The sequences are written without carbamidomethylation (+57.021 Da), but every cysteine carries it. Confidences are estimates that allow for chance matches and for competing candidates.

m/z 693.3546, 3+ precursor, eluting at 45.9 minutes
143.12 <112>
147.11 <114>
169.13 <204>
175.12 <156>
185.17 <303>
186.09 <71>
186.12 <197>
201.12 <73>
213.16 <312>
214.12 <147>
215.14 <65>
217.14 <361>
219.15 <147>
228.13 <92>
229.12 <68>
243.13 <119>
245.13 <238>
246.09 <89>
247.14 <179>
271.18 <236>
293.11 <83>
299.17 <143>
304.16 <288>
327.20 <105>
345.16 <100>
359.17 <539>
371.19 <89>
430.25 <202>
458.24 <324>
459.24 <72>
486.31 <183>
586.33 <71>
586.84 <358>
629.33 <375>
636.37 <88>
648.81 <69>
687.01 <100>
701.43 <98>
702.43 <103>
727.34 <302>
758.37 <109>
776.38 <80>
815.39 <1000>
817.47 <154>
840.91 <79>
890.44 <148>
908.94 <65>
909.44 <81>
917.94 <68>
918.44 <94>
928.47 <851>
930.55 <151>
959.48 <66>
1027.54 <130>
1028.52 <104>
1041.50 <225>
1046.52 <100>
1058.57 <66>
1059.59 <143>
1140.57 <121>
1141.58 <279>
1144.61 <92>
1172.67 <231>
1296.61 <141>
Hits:
1. AGGIVEAAISYSGDVSDPNKK 90%
PTMs: none
Mass error: +4.4 ppm
Matched intensity: 13%
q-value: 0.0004
Species: Psylliodes chrysocephalus
Explained peaks:
147.11: y1 +K
486.31: y4 +PNK
959.48: y9
1046.52: y10 +S
1296.61: y12 +SY
648.81: y12 2+
776.38: y15 2+ +AAI
840.91: y16 2+ +E
890.44: y17 2+ +V
186.09: b3 +AGG
299.17: b4 +I
1028.52: y10-H2O
271.18: a4

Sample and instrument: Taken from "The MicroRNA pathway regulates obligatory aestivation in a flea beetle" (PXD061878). Material from Psylliodes chrysocephalus was analysed. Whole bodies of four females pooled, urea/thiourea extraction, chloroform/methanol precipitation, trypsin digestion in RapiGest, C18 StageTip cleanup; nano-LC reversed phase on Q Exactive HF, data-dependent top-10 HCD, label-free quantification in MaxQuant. The sample: material: whole body, adult females (pool of 4). The proteins had been digested by trypsin. Peptide fragmentation: HCD.